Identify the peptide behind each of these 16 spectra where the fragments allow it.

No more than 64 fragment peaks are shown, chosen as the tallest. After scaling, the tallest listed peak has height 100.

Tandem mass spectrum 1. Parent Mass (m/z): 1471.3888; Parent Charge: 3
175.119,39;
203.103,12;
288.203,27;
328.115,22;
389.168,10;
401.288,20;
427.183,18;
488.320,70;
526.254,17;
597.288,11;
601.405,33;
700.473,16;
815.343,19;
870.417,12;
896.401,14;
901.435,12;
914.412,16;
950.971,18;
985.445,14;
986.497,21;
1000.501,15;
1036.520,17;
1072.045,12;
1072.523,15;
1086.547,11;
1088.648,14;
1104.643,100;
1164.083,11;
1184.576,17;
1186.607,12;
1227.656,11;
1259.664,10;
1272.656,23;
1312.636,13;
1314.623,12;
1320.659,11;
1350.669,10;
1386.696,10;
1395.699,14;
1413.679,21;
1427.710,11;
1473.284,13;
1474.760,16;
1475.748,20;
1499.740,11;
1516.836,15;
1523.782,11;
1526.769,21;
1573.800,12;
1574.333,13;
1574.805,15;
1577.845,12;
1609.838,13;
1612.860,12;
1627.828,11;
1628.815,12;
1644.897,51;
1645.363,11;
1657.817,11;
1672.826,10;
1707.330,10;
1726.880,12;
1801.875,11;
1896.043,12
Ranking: unassigned

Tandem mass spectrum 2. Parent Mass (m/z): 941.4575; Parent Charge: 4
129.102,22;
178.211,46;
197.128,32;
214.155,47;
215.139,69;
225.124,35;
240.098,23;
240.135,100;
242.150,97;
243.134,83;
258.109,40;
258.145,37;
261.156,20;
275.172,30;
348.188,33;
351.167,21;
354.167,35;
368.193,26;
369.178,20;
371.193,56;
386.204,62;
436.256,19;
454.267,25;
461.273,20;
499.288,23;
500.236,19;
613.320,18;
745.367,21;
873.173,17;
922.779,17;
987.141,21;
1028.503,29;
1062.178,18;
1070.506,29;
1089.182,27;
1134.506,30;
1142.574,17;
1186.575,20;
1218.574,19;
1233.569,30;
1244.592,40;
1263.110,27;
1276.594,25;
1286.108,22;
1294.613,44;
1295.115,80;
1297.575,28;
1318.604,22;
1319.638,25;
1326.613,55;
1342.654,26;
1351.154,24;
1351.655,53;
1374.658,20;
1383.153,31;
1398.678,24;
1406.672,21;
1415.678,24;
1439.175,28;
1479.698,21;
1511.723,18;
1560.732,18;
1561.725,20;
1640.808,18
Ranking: not identified

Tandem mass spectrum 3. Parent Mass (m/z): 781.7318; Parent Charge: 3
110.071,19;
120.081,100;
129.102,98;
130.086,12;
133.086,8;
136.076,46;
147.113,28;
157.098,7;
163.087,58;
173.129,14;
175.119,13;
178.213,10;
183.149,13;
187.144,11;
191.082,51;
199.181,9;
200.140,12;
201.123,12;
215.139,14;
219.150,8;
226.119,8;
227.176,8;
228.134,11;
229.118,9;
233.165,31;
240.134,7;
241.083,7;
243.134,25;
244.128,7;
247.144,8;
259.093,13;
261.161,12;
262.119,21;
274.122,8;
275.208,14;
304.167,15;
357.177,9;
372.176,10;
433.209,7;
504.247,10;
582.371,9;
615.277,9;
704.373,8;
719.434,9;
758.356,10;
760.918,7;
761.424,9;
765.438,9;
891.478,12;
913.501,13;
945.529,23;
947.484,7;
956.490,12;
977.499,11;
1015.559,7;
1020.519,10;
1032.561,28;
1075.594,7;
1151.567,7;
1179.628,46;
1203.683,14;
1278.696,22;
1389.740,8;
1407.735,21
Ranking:
- [Acetyl]-FLEEFNLEVFSPEHHAVKK as its M+1 isotope | fairly confident, 90%
Fragment annotation:
mz,ion
110.071,immonium H
120.081,immonium F
129.102,y1-H2O
130.086,y1-NH3
147.113,y1
275.208,y2
357.177,NLE internal
372.176,LEE internal
504.247,EFNL internal
582.371,y5
704.373,y12++
719.434,y6
760.918,y13++
761.424,y13++ isotope
891.478,y15++
945.529,y8
947.484,y16-NH3++
1020.519,y17++
1032.561,y9
1179.628,y10
1278.696,y11
1389.740,y12-H2O
1407.735,y12

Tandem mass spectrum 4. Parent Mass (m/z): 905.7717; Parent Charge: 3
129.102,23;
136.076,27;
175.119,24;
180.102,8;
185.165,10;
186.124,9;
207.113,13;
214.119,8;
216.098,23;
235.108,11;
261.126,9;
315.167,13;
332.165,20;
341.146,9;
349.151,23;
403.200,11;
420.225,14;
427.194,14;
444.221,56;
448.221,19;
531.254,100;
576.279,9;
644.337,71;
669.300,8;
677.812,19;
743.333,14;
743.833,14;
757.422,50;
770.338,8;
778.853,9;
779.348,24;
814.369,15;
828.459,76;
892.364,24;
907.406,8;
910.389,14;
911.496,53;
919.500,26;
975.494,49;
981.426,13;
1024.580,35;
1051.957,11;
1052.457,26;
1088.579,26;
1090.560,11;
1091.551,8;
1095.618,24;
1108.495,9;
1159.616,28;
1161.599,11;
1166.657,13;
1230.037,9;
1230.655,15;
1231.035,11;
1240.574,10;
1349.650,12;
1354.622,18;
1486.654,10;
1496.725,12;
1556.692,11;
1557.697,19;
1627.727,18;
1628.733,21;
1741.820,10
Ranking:
- YANVQPHSGSQANMAAIM[Oxidation]ALISPGDR | confident, 99%
Error: +1.0 ppm
Fragment annotation:
mz,ion
136.076,immonium Y
175.119,y1
186.124,NV-CO internal
207.113,a2
214.119,NV internal
216.098,SQ internal
235.108,b2
261.126,IM[Oxidation] internal
332.165,AIM[Oxidation] internal
349.151,b3
403.200,AAIM[Oxidation] internal
420.225,a4
427.194,y4-NH3
444.221,y4
448.221,b4
531.254,y5
576.279,b5
644.337,y6
669.300,b13-NH3++
677.812,b13++
743.333,b14++
743.833,b14++ isotope
757.422,y7
770.338,b15-NH3++
778.853,b15++
814.369,b16++
828.459,y8
911.496,y9-CH4SO
975.494,y9
1024.580,y10-CH4SO
1088.579,y10
1095.618,y11-CH4SO
1159.616,y11
1166.657,y12-CH4SO
1230.655,y12
1240.574,b12
1354.622,b13
1556.692,b15
1557.697,b15 isotope
1627.727,b16
1628.733,b16 isotope

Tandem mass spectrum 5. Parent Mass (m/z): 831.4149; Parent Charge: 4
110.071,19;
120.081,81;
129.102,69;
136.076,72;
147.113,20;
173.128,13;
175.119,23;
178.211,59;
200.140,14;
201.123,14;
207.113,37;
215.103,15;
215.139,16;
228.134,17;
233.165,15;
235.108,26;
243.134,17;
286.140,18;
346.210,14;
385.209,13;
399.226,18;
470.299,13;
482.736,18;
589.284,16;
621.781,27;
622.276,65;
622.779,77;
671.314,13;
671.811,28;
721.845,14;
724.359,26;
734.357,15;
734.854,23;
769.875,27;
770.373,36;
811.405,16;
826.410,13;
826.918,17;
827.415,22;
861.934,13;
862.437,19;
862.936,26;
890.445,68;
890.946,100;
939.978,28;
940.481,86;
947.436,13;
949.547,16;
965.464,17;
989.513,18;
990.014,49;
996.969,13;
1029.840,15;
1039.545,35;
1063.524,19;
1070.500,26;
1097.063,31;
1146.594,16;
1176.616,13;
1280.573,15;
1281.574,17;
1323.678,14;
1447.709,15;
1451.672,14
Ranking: no peptide assigned

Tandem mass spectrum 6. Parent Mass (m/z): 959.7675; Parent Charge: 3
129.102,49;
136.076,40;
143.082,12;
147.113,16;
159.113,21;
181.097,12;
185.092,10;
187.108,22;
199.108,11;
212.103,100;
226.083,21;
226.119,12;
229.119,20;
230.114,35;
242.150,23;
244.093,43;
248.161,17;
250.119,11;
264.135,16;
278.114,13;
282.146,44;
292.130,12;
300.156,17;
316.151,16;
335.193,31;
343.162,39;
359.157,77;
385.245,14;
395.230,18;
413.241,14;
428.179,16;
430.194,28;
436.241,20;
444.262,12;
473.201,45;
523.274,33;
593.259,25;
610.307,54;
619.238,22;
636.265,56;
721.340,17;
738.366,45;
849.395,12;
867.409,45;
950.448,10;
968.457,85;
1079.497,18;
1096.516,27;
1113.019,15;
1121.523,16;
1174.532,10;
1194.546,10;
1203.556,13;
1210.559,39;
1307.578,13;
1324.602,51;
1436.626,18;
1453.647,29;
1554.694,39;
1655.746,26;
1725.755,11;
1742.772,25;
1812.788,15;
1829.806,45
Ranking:
- [Acetyl]-SVEN[Deamidated]YPTTISSTTENNQTEQSSTSTK | fairly confident, 90%
Error: +4.3 ppm
Fragment annotation:
mz,ion
129.102,y1-H2O
136.076,immonium Y
147.113,y1
181.097,PT-H2O internal
199.108,PT internal
212.103,QT-H2O internal
226.083,EN-H2O internal
229.119,b2
230.114,QT internal
244.093,EN internal
248.161,y2
282.146,PTT-H2O internal
300.156,PTT internal
335.193,y3
359.157,QTE internal
413.241,PTTI internal
436.241,y4
473.201,NQTE internal
523.274,y5
610.307,y6
721.340,y7-NH3
738.366,y7
849.395,y8-H2O
867.409,y8
950.448,y9-H2O
968.457,y9
1079.497,y10-NH3
1096.516,y10
1113.019,y21-NH3++
1121.523,y21++
1194.546,y22-NH3++
1210.559,y11
1307.578,y12-NH3
1324.602,y12
1436.626,y13-NH3
1453.647,y13
1554.694,y14
1655.746,y15
1725.755,y16-NH3
1742.772,y16
1812.788,y17-NH3
1829.806,y17

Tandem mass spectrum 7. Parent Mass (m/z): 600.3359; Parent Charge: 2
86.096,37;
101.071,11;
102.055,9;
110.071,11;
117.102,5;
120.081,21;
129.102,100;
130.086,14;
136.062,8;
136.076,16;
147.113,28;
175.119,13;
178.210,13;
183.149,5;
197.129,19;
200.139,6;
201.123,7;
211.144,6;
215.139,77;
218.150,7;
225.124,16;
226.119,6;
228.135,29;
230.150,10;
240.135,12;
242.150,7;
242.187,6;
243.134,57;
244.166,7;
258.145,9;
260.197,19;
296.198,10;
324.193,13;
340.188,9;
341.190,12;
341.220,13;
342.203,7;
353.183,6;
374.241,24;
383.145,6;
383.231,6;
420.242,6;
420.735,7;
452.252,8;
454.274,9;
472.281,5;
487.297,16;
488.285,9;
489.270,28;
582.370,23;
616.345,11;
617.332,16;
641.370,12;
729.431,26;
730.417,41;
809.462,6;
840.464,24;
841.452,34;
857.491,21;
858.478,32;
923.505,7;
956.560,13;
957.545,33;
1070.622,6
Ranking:
- ELVQLQN[Deamidated]NLK | fairly confident, 85%
- ELVQLQNN[Deamidated]LK | doubtful, 10%
- ELVQLQ[Deamidated]NNLK | doubtful, 5%
The fragments leave the site open.
Error: +1.2 ppm
Fragment annotation (top candidate):
mz,ion
86.096,immonium L/I
101.071,immonium Q
102.055,a1
129.102,y1-H2O
130.086,y1-NH3
147.113,y1
200.139,VQ-CO internal
215.139,a2
225.124,b2-H2O
228.135,VQ internal
242.150,QL internal
242.187,y2-H2O
243.134,b2
260.197,y2
324.193,b3-H2O
341.220,LVQ internal
342.203,b3
374.241,y3
452.252,b4-H2O
489.270,y4
617.332,y5
730.417,y6
841.452,y7-NH3
858.478,y7
957.545,y8
1070.622,y9

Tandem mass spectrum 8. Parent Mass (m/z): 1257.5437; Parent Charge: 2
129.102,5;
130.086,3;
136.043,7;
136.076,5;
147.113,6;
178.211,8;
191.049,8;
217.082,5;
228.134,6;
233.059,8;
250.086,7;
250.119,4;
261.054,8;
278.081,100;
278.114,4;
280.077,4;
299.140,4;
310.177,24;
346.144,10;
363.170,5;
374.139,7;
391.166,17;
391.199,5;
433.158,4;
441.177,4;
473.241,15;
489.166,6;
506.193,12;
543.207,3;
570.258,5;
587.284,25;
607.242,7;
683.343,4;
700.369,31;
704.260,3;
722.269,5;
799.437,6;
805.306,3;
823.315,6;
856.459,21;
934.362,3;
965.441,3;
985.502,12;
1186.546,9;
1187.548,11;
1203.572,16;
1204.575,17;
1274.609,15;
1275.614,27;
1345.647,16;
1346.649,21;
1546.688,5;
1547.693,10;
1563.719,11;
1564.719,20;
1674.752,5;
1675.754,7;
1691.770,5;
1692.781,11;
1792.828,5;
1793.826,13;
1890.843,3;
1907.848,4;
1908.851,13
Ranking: none found

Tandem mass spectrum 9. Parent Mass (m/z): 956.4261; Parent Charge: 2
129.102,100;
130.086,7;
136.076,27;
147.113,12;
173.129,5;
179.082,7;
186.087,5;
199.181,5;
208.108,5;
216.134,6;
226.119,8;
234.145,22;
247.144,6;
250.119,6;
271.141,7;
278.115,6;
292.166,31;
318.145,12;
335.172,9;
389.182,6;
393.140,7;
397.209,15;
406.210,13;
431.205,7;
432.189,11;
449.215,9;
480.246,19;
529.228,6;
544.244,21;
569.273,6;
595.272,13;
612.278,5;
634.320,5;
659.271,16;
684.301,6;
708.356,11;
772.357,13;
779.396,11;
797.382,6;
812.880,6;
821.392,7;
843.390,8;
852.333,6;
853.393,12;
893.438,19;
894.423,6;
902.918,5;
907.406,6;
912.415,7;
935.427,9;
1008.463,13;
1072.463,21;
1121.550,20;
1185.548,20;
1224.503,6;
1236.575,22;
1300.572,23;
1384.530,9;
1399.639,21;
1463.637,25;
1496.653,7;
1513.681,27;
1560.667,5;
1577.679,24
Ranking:
- [Acetyl]-YKNYDLDNALDM[Oxidation]YSK as its M+1 isotope | fairly confident, 90%
Fragment annotation:
mz,ion
129.102,y1-H2O
130.086,y1-NH3
136.076,immonium Y
147.113,y1
216.134,y2-H2O
234.145,y2
393.140,NYD internal
397.209,y3
406.210,KNY internal
480.246,y4-CH4SO
544.244,y4
595.272,y5-CH4SO
659.271,y5
708.356,y6-CH4SO
772.357,y6
779.396,y7-CH4SO
821.392,y14-CH4SO++
843.390,y7
853.393,y14++
893.438,y8-CH4SO
1008.463,y9-CH4SO
1072.463,y9
1121.550,y10-CH4SO
1185.548,y10
1236.575,y11-CH4SO
1300.572,y11
1399.639,y12-CH4SO
1463.637,y12
1513.681,y13-CH4SO
1560.667,y13-NH3
1577.679,y13

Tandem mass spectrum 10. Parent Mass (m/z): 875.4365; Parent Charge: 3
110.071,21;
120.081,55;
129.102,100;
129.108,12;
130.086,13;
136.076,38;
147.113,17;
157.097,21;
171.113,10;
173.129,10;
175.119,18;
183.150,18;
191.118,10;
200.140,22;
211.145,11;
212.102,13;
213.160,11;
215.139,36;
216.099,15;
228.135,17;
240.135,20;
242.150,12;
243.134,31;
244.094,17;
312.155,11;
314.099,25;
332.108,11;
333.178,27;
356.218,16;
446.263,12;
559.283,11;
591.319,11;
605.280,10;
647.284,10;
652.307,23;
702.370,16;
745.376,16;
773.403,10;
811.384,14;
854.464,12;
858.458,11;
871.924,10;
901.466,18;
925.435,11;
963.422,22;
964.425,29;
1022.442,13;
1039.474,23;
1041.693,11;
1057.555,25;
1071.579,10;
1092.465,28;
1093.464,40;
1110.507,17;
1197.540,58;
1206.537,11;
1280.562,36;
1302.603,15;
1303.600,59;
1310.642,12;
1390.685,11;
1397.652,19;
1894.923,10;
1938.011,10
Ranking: unidentified

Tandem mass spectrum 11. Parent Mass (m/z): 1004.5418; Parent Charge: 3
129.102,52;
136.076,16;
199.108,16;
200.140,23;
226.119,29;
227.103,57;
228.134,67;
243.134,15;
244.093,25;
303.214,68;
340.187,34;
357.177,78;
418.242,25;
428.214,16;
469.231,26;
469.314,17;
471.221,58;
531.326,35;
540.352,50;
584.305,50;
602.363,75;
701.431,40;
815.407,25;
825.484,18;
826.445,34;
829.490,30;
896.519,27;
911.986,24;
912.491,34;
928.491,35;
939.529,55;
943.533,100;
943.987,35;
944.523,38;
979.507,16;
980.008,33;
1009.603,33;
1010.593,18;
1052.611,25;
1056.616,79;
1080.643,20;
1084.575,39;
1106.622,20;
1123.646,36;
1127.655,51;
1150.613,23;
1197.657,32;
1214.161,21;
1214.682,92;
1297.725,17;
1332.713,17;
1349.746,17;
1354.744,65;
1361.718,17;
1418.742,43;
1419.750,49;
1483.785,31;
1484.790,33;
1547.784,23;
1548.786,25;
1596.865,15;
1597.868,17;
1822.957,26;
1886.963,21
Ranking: not identified

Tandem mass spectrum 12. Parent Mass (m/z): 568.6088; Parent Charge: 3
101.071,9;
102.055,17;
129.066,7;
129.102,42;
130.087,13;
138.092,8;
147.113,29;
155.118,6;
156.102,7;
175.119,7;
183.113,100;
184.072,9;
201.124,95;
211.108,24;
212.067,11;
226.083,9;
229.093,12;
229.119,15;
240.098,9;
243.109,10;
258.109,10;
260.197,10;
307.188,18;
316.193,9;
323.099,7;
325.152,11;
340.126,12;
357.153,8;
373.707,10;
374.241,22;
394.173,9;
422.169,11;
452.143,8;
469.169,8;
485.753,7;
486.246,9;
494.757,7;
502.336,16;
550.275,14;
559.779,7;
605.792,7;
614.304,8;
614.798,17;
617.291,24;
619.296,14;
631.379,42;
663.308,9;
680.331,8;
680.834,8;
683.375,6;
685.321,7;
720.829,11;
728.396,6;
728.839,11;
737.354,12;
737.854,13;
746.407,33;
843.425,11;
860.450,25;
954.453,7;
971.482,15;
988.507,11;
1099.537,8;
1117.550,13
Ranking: unassigned

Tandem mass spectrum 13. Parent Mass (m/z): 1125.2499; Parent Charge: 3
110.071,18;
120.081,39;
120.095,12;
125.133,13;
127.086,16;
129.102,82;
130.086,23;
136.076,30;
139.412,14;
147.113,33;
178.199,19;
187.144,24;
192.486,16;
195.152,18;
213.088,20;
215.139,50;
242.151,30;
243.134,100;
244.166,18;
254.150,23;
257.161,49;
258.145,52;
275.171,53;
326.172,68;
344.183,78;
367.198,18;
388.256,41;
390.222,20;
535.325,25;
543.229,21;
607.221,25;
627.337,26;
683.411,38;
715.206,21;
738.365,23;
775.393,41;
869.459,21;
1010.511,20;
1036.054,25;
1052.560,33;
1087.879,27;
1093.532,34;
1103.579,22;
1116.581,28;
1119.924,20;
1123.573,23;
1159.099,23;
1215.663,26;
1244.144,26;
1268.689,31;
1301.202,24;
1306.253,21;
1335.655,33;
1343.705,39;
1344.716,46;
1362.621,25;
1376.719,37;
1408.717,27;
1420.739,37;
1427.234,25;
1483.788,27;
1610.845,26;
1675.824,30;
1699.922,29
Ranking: no reliable match

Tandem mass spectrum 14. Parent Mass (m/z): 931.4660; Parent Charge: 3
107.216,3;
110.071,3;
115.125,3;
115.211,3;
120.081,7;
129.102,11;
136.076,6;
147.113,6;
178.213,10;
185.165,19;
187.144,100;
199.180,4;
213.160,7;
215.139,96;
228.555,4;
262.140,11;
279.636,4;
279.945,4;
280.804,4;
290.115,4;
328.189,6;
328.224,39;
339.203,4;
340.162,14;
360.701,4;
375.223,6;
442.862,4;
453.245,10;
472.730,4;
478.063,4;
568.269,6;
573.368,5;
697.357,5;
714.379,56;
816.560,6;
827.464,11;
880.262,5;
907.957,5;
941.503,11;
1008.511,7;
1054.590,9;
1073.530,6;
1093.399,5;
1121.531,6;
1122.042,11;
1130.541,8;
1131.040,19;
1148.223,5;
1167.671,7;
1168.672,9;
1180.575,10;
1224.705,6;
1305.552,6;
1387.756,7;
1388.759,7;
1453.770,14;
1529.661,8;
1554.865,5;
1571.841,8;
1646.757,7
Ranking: no peptide assigned

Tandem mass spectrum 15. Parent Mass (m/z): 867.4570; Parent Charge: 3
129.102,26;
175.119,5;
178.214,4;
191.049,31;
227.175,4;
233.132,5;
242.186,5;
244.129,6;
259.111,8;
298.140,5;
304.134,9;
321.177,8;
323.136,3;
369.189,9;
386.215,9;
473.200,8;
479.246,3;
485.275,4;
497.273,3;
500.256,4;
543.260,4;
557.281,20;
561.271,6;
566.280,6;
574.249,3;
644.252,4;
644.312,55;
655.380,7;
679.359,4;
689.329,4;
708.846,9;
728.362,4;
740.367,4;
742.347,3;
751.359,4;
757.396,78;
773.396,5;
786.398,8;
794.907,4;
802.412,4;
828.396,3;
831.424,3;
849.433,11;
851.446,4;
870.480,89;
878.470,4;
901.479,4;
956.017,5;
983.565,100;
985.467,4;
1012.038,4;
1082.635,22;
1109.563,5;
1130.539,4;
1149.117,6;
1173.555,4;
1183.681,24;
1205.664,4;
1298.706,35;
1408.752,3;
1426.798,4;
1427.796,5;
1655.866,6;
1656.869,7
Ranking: unidentified

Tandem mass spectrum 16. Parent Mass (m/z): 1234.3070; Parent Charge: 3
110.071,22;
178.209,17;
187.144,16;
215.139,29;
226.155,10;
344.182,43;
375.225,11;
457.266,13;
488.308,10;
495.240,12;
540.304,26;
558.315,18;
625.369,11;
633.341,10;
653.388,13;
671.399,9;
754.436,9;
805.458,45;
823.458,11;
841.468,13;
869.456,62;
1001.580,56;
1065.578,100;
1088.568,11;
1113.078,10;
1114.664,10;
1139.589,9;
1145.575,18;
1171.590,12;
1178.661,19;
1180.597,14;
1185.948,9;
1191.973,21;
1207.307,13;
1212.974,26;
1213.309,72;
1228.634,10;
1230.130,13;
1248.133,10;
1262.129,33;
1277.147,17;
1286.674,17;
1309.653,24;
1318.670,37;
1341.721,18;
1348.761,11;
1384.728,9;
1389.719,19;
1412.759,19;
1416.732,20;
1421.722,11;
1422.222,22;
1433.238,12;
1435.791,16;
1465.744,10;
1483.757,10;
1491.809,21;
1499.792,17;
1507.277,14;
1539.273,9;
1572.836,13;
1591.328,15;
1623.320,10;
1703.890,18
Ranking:
- TLEITLTSPKPYFPDM[Oxidation]LTHSAYIPVPM[Oxidation]HIVEK | confident, 99%
Error: +1.6 ppm
Fragment annotation:
mz,ion
110.071,immonium H
187.144,a2
215.139,b2
226.155,PK internal
344.182,b3
375.225,y3
457.266,b4
488.308,y4
495.240,PM[Oxidation]HI internal
540.304,b5-H2O
558.315,b5
625.369,y5
633.341,PKPYF internal
653.388,b6-H2O
671.399,b6
754.436,b7-H2O
805.458,y7-CH4SO
841.468,b8-H2O
869.456,y7
1001.580,y9-CH4SO
1065.578,y9
1114.664,y10-CH4SO
1171.590,b21-H2O++
1178.661,y10
1180.597,b21++
1212.974,parent-CH4SO+++
1213.309,parent-CH4SO+++ isotope
1228.634,parent-NH3+++
1262.129,b22++
1318.670,b23++
1341.721,y11
1348.761,y12-CH4SO
1389.719,y24-CH4SO++
1412.759,y12
1416.732,b25++
1421.722,y24++
1422.222,y24++ isotope
1435.791,y13-CH4SO
1491.809,b13
1499.792,y13
1572.836,y14-CH4SO
1703.890,b15

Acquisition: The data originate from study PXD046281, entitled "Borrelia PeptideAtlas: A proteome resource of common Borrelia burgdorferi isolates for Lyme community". Sampled organism(s): Borreliella burgdorferi.